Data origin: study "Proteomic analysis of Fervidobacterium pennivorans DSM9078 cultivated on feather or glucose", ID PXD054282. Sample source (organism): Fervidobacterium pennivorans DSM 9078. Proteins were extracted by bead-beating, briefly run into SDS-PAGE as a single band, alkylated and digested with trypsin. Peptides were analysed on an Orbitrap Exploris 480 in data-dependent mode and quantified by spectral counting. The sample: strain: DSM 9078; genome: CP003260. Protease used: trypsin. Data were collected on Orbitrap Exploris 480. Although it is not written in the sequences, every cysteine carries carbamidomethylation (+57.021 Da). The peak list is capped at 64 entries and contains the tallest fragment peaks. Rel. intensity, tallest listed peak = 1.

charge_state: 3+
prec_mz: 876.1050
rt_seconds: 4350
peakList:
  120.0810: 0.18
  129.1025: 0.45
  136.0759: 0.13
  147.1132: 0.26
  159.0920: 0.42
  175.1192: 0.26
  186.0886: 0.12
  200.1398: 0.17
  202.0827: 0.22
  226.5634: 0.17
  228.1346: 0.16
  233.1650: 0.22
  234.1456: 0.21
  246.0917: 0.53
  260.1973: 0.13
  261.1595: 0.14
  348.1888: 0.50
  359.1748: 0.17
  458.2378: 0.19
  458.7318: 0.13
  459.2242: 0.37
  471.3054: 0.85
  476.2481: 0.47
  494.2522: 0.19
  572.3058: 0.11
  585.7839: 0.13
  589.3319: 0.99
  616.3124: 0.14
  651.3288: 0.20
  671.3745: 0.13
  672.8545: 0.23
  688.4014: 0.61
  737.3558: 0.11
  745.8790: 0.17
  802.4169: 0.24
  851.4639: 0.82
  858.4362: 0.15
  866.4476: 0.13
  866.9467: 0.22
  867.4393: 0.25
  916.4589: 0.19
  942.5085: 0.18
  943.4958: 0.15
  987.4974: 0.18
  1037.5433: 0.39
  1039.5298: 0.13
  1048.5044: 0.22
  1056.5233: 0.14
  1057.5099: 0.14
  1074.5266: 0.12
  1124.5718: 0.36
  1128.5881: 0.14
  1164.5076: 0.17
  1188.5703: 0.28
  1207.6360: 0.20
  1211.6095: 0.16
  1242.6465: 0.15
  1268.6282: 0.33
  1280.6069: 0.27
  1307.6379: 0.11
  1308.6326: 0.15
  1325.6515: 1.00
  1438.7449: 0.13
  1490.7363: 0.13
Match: MNLKESVNASNLGGSSWYVLQNSK
Confidence: 99%
Molecular formula: C113H180N32O38S | Theoretical neutral mass: 2625.2857 Da | Mass error: +2.8 ppm | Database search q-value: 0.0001 | Protein match: ABC-type sugar transport system, periplasmic component (Ferpe_1216, H9UCR1) | Residues: 285-308 | Taxon: Fervidobacterium pennivorans
Ions assigned: y1 (147.1132); y2 (234.1456); y3 (348.1888); y4 (476.2481); y5 (589.3319); y6 (688.4014); y7 (851.4639); y8 (1037.5433); y9 (1124.5718); y10 (1211.6095); y11 (1268.6282); y12 (1325.6515); y13 (1438.7449); b2 (246.0917); b3 (359.1748); b5 (616.3124); b7 (802.4169); b8 (916.4589); b8^2 (458.7318); b9 (987.4974); b9^2 (494.2522); b10 (1074.5266); b11 (1188.5703); b12^2 (651.3288); y1-18 (129.1025); y4-18 (458.2378); y4-17 (459.2242); y5-17 (572.3058); y6-17 (671.3745); y12-18 (1307.6379); y12-17 (1308.6326); b10-18 (1056.5233); b10-17 (1057.5099); b11-18^2 (585.7839); int NA (186.0886); int NL-28 (200.1398); int SN (202.0827); int NL (228.1346); imm. Y (136.0759); imm. W (159.0920)